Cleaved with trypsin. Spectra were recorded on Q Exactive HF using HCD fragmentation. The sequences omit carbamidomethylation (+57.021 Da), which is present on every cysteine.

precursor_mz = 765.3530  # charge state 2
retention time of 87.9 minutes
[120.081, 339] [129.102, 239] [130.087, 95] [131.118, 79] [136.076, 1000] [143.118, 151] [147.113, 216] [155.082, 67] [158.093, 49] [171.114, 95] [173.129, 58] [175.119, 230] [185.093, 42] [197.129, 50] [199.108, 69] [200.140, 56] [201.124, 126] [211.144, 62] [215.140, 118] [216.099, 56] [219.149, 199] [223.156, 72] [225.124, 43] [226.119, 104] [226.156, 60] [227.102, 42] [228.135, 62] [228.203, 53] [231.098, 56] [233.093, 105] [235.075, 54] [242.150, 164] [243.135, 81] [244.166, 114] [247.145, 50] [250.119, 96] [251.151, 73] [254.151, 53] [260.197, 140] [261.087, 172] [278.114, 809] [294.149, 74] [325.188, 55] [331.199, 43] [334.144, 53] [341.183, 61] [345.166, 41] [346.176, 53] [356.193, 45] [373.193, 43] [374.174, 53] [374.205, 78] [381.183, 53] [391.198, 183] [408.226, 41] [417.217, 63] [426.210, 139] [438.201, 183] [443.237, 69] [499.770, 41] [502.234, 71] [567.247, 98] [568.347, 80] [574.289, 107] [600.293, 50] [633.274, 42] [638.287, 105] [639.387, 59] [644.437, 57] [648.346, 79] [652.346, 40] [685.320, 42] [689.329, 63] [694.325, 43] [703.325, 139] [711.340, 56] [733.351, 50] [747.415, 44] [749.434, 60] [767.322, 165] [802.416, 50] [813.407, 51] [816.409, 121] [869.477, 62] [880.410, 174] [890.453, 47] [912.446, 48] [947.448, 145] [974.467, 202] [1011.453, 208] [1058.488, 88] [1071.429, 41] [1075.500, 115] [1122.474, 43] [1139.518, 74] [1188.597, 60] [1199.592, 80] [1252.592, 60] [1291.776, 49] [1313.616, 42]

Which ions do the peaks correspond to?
[(147.113, "y1 +K"), (294.149, "y2 +M[Oxidation]"), (381.183, "y3 +S"), (438.201, "y4 +G"), (567.247, "y5 +E"), (638.287, "y6 +A"), (767.322, "y7 +E"), (880.410, "y8 +L"), (1011.453, "y9 +M"), (1139.518, "y10 +Q"), (1252.592, "y11 +L"), (278.114, "b2 +YN"), (391.198, "b3 +L"), (129.102, "y1-H2O"), (130.087, "y1-NH3"), (374.205, "y4-CH4SO"), (574.289, "y6-CH4SO"), (703.325, "y7-CH4SO"), (816.409, "y8-CH4SO"), (947.448, "y9-CH4SO"), (1122.474, "y10-NH3"), (1188.597, "y11-CH4SO"), (261.087, "b2-NH3"), (373.193, "b3-H2O"), (374.174, "b3-NH3"), (502.234, "b4-NH3"), (633.274, "b5-NH3"), (250.119, "a2"), (733.351, "parent-CH4SO++"), (356.193, "NLQ internal"), (136.076, "imm Y")]

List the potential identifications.
YNLQMLEAEGSM[Oxidation]K
Certainty: almost certain
Could also be: none in contention

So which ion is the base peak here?
The signal at m/z 136.076 is annotated imm Y: the immonium ion of tyrosine.

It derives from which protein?
FAD synthase (FLAD1, Q8NFF5), residues 456 to 468.

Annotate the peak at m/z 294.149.
The identity of the m/z 294.149 peak is y2: the last 2 residues (MK), charge 1+.